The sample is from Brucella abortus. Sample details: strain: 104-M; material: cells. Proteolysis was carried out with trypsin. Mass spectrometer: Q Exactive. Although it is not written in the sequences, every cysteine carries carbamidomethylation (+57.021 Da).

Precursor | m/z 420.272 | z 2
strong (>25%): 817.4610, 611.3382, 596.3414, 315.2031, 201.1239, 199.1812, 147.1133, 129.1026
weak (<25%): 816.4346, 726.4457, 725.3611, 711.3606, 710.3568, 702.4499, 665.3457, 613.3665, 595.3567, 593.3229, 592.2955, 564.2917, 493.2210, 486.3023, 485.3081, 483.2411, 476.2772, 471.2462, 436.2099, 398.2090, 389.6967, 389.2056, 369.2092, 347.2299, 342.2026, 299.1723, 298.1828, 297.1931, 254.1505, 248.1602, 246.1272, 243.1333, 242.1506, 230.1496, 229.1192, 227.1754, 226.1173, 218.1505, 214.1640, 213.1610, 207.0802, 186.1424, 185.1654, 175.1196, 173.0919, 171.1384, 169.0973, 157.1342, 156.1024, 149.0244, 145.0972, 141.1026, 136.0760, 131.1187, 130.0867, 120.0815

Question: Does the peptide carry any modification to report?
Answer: No, nothing to report.

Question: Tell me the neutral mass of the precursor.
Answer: In daltons, 838.529, from (m/z − 1.00728) × 2.

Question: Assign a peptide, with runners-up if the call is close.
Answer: LLQGIPAK (0.99)

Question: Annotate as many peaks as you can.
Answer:
  147.1133 y1 +K
  218.1505 y2 +A
  315.2031 y3 +P
  485.3081 y5 +GI
  613.3665 y6 +Q
  726.4457 y7 +L
  227.1754 b2 +LL
  129.1026 y1-18
  130.0867 y1-17
  201.1239 y2-17
  297.1931 y3-18
  596.3414 y6-17
  199.1812 a2
  141.1026 PA-28 internal
  169.0973 PA internal
  242.1506 LQ internal
  299.1723 LQG internal

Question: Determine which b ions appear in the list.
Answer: b2.

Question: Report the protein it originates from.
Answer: Dual-specificity RNA methyltransferase RlmN (rlmN, Q57FT9), residues 326 to 333.

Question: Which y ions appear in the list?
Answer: y1, y2, y3, y5, y6 and y7.